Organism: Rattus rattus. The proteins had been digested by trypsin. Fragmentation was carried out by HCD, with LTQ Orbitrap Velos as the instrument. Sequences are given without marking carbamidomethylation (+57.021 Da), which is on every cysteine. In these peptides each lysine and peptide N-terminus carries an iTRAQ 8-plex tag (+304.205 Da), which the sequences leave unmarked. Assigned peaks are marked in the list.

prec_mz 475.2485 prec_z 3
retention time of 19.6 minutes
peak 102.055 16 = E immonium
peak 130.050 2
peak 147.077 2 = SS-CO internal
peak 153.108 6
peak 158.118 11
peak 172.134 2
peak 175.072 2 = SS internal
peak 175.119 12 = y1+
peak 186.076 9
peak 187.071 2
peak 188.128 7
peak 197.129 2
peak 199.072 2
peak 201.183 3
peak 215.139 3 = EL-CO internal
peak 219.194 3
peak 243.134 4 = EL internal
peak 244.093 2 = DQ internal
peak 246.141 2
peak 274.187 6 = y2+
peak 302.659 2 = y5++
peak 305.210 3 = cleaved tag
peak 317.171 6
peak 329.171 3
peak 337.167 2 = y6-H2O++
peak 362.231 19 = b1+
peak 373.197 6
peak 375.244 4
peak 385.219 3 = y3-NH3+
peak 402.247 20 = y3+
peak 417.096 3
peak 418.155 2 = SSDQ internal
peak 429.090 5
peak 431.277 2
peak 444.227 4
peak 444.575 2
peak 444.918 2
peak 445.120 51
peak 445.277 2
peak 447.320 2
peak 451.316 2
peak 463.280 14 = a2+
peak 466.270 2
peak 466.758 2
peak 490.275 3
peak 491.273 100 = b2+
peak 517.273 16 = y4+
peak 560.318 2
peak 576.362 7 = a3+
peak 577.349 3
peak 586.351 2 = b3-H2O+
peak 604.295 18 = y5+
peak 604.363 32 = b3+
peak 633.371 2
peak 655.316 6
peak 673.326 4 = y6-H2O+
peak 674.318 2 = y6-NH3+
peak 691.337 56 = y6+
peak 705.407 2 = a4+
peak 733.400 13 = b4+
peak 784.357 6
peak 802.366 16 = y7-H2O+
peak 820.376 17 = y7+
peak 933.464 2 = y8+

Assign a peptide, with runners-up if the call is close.
GELESSDQVR, high

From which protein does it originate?
Ribosome-binding protein 1 (Rrbp1, F1M853, Rattus norvegicus), residues 1233 to 1242.

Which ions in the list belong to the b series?
b1, b2, b3 and b4.